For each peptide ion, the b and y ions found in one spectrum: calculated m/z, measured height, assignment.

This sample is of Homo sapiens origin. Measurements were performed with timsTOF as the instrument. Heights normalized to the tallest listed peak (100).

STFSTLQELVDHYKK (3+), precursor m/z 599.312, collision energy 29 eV
275.208 3 y2+
288.169 7 y4++
336.155 19 b3+
395.216 12 y6++
423.187 15 b4+
438.271 15 y3+
451.758 9 y7++
516.280 5 y8++
524.235 7 b5+
575.330 19 y4+
580.309 14 y9++
636.851 36 y10++
637.319 10 b6+
687.375 36 y11++
690.357 19 y5+
730.891 73 y12++
765.378 4 b7+
789.425 19 y6+
804.425 100 y13++
825.412 6 b14++
854.949 22 y14++
894.420 3 b8+
902.509 22 y7+
1007.504 3 b9+
1031.552 8 y8+
1159.611 7 y9+
1221.600 5 b11+
1272.695 5 y10+
1373.742 4 y11+

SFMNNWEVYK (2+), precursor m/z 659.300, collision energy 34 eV
235.108 47 b2+
310.176 100 y2+
366.148 29 b3+
409.245 56 y3+
480.191 26 b4+
538.287 40 y4+
594.234 33 b5+
724.366 18 y5+
780.313 12 b6+
838.409 18 y6+
909.356 13 b7+
952.452 44 y7+
1083.493 93 y8+

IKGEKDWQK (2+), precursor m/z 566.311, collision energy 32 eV
242.186 36 b2+
275.171 61 y2+
461.251 100 y3+
576.278 71 y4+
671.372 26 b6+
704.373 51 y5+
833.415 21 y6+
857.452 30 b7+
890.437 97 y7+
985.510 32 b8+
1018.532 65 y8+

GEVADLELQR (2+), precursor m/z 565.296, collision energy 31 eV
286.140 100 b3+
416.262 31 y3+
472.204 66 b5+
545.304 61 y4+
585.288 39 b6+
658.388 26 y5+
714.330 20 b7+
773.415 18 y6+
844.452 40 y7+
943.521 56 y8+

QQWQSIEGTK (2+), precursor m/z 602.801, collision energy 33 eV
257.124 18 b2+
305.182 31 y3+
434.225 33 y4+
443.204 28 b3+
547.309 26 y5+
634.341 100 y6+
762.399 70 y7+
948.479 41 y8+
1076.537 44 y9+

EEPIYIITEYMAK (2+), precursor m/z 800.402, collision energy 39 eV
218.150 5 y2+
259.092 60 b2+
349.190 8 y3+
356.145 56 b3+
469.229 44 b4+
512.254 39 y4+
632.293 24 b5+
641.296 18 y5+
742.344 79 y6+
745.377 38 b6+
855.428 100 y7+
858.461 16 b7+
959.508 7 b8+
968.512 62 y8+
1088.551 7 b9+
1131.575 59 y9+
1244.660 10 y10+
1251.614 8 b10+
1341.712 18 y11+
1382.655 5 b11+

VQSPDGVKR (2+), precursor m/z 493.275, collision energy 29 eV
228.134 29 b2+
315.166 33 b3+
459.304 45 y4+
574.331 13 y5+
584.267 26 b6+
671.383 32 y6+
683.336 16 b7+
758.416 100 y7+
811.431 12 b8+
886.474 25 y8+

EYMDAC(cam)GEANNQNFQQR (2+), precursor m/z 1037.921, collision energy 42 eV
293.113 80 b2+
303.178 61 y2+
424.154 100 b3+
431.236 43 y3+
539.181 59 b4+
578.305 85 y4+
610.218 46 b5+
692.347 93 y5+
770.248 42 b6+
827.270 53 b7+
934.449 54 y7+
956.312 32 b8+
1027.350 68 b9+
1048.492 59 y8+
1119.529 64 y9+
1248.572 58 y10+
1305.593 46 y11+
1644.605 94 b14+
1651.688 29 y14+

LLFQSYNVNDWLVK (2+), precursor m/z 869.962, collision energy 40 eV
227.175 64 b2+
246.181 60 y2+
359.265 92 y3+
374.244 91 b3+
502.302 61 b4+
545.345 42 y4+
589.334 87 b5+
660.372 87 y5+
752.398 42 b6+
774.414 97 y6+
866.441 20 b7+
873.483 38 y7+
965.509 32 b8+
987.526 100 y8+
1079.552 21 b9+
1150.589 64 y9+
1237.621 75 y10+
1365.680 36 y11+
1493.742 31 b12+
1512.748 42 y12+
1592.811 26 b13+

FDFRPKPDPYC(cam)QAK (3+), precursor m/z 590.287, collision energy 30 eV
263.103 49 b2+
383.681 90 y6++
502.253 67 b8++
506.239 73 y4+
550.780 100 b9++
566.272 43 b4+
712.327 51 b11++
753.880 69 y12++
766.355 100 y6+
791.420 53 b6+
811.875 96 b13++
881.382 39 y7+
978.435 28 y8+
1003.500 42 b8+

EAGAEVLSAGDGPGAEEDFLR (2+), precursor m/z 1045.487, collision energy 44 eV
458.188 44 b5+
557.257 32 b6+
670.341 28 b7+
757.373 67 b8+
828.410 100 b9+
879.421 24 y7+
1090.516 42 y10+
1262.565 32 y12+
1282.591 23 b15+

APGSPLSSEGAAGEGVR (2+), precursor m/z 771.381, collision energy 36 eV
274.187 45 y2+
313.151 60 b4+
331.209 55 y3+
410.203 55 b5+
517.273 100 y5+
523.287 61 b6+
588.310 42 y6+
610.320 41 b7+
659.347 72 y7+
716.369 42 y8+
826.394 63 b9+
845.411 15 y9+
883.416 25 b10+
932.443 40 y10+
954.453 30 b11+
1019.475 19 y11+
1025.490 27 b12+
1229.612 50 y13+
1268.575 18 b15+
1373.666 50 y15+